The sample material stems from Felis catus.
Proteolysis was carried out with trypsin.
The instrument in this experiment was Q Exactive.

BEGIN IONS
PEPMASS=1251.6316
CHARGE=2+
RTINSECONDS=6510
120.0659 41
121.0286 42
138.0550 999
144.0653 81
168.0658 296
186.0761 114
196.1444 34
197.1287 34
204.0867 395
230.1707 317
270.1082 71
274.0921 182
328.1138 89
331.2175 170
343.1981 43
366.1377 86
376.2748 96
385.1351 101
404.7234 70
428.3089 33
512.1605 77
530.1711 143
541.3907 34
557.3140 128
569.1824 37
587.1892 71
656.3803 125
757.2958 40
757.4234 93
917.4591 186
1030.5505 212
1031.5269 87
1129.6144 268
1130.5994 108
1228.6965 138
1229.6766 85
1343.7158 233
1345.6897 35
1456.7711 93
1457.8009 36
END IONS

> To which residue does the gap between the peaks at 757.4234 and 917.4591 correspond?
A gap of 160.0357 fits cysteine (C) with carbamidomethylation, residue mass 160.0306.

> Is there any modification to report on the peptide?
Yes, it bears a TMT 6/10/11-plex tag on the N-terminus and carbamidomethylation on C6.

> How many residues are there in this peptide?
21 residues.

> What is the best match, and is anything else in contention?
1) [TMT6plex]-TPEVTC[Carbamidomethyl]LVVDLGPDDSDVQIT [99%]

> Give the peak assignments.
120.0659 y1
331.2175 b1
557.3140 b3
656.3803 b4
757.4234 b5
917.4591 b6
1030.5505 b7
1129.6144 b8
1228.6965 b9
1343.7158 b10
1456.7711 b11
343.1981 y3-H2O
270.1082 internal GPD
328.1138 internal PDD
385.1351 internal GPDD
530.1711 internal PDDSD
230.1707 tag ion

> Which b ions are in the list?
b1, b3, b4, b5, b6, b7, b8, b9, b10 and b11.

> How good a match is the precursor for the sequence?
The calculated value is m/z 1251.6278, and the resulting error is +3.1 ppm.